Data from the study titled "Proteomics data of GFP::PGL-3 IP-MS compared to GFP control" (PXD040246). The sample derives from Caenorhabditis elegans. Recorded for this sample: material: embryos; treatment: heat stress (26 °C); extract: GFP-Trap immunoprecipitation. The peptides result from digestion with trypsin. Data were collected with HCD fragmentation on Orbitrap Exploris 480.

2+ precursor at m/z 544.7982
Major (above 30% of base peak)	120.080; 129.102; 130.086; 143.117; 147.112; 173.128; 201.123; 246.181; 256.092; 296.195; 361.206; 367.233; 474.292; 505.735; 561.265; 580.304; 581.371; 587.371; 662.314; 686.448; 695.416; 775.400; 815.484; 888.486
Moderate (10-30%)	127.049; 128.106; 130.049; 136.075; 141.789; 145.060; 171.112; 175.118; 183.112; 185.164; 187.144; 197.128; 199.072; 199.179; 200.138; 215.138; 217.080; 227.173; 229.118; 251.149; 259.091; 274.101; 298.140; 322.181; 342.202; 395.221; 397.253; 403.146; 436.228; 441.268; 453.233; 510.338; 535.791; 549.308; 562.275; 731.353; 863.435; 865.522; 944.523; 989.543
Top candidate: GSEEVLLDVK
Confidence: strong
Lower-ranked matches: n/a
Modifications: none
Chemical formula: C47H81N11O18
Calculated mass: 1087.5761 Da
Precursor error: +5.3 ppm
Cleavages seen: 8 of 9
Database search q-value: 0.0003
Protein match: RNA polymerase II subunit A C-terminal domain phosphatase (fcp-1, Q95QG8)
Location: 336-345
Neutral mass: 1087.582 Da
Order not fixed by the main ion series: G1-S2
Fragment ions: 147.112 -> y1+; 246.181 -> y2+; 361.206 -> y3+; 474.292 -> y4+; 587.371 -> y5+; 686.448 -> y6+; 815.484 -> y7+; 944.523 -> y8+; 145.060 -> b2+; 274.101 -> b3+; 403.146 -> b4+; 129.102 -> y1-H2O+; 130.086 -> y1-NH3+; 127.049 -> b2-H2O+; 256.092 -> b3-H2O+; 535.791 -> precursor-H2O++; 342.202 -> int EVL; 441.268 -> int VLLD